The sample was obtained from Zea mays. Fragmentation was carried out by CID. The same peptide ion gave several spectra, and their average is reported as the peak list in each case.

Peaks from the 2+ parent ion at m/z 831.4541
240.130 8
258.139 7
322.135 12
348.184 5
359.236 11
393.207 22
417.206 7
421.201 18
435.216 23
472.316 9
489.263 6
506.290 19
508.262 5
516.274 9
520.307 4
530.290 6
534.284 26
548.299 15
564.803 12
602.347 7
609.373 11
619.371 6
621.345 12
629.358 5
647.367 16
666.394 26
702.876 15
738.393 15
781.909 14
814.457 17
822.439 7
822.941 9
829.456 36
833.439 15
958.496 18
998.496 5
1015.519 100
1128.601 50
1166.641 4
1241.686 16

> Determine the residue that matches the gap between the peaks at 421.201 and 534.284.
Delta = 113.083; match: leucine or isoleucine (L/I) (residue mass 113.084).

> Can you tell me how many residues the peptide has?
Residue count: 15.

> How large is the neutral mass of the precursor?
With 1.00728 as the proton mass, (m/z − 1.00728) × 2 = 1660.894 Da.

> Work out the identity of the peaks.
y(9) at 1015.519, y(10) at 1128.601, y(7) at 829.456, b(5) at 534.284, y(6) at 666.394, SAYL internal at 435.216, a(4) at 393.207, a(5) at 506.290, b(4) at 421.201, y(8) at 958.496, b(6) at 647.367, y(11) at 1241.686, y(12)²⁺ at 702.876, y(13)²⁺ at 738.393, y(14)²⁺ at 781.909, SAY internal at 322.135, y(10)²⁺ at 564.803, y(11)²⁺ at 621.345, y(5) at 609.373, y(3) at 359.236, prec-H2O²⁺ iso1 at 822.941, b(5)-H2O at 516.274, y(4) at 472.316, b(3)-H2O at 240.130, prec-H2O²⁺ at 822.439, b(3) at 258.139, a(6) at 619.371, b(6)-H2O at 629.358, y(9)²⁺ at 508.262, y(9)-NH3 at 998.496, AYL internal at 348.184

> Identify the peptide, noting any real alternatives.
VSAYLLGEYGHLLAR (prob. 0.99)